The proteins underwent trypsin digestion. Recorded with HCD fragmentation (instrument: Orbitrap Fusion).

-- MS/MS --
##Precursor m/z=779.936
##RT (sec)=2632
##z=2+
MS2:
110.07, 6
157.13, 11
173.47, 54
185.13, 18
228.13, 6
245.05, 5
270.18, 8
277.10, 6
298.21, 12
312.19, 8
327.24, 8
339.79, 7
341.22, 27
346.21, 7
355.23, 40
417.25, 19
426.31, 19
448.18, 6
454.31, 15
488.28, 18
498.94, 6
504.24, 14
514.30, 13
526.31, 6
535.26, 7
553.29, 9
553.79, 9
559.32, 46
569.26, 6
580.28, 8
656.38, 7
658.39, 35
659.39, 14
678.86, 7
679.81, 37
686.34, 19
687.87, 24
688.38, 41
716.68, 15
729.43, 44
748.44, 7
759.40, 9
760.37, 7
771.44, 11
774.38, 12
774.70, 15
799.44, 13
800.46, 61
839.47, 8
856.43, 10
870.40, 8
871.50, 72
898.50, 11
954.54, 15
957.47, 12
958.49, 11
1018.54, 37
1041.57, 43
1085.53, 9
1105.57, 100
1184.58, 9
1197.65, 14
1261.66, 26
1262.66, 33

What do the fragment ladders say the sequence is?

The precursor ion at m/z 779.936 carries charge 2+, so its neutral mass is 1557.857 Da.

The y ladder begins at 19.018 (water plus a proton) and is read from the C-terminus:
y(n) 346.21: +327.19 = residues not identified by this step
y(n) 417.25: +71.04 = A
y(n) 488.28: +71.03 = A
y(n) 559.32: +71.04 = A
y(n) 658.39: +99.07 = V
y(n) 729.43: +71.04 = A
y(n) 800.46: +71.03 = A
y(n) 871.50: +71.04 = A
y(n) 1018.54: +147.04 = M(+15.99)
y(n) 1105.57: +87.03 = S
y(n) 1261.66: +156.09 = a gap that could be R, or G + V
From: last y ion; to: whole peptide (MH+); difference: 297.20 = residues not identified by this step

b series read N-terminus first; origin at a proton (1.007):
b2 185.13: +184.12 = a gap that could be A + L/I
b3 298.21: +113.08 = L/I
b4 355.23: +57.02 = G
b5 454.31: +99.08 = V
b7 688.38: +234.07 = a gap that could be M(+15.99) + S

Sequence with mass gaps: [184.12]LGVSM[Oxidation]AAAVAAA[327.19]. L is written for L/I.

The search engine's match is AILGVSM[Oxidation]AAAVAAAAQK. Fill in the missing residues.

184.12: AI, 184.121 by calculation
327.19: AQK, 327.191 by calculation
Total: 1557.855 Da calculated, 1557.857 Da from the precursor.

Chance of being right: 99%
Assigned peaks: y12 (1105.57) | y10 (871.50) | y9 (800.46) | y6 (559.32) | y8 (729.43) | y12-64 (1041.57) | b7 (688.38) | b4 (355.23) | y11 (1018.54) | y7 (658.39) | y14 13C (1262.66) | y14 (1261.66) | y15(2+) (687.87) | y4 (417.25) | a5 (426.31) | b2 (185.13) | y5 (488.28) | b5 (454.31) | y11-64 (954.54) | y14-64 (1197.65) | b3 (298.21) | a2 (157.13) | y12(2+) 13C (553.79) | y12(2+) (553.29) | internal-LGV (270.18) | a4 (327.24) | y3 (346.21) | y15-18(2+) (678.86)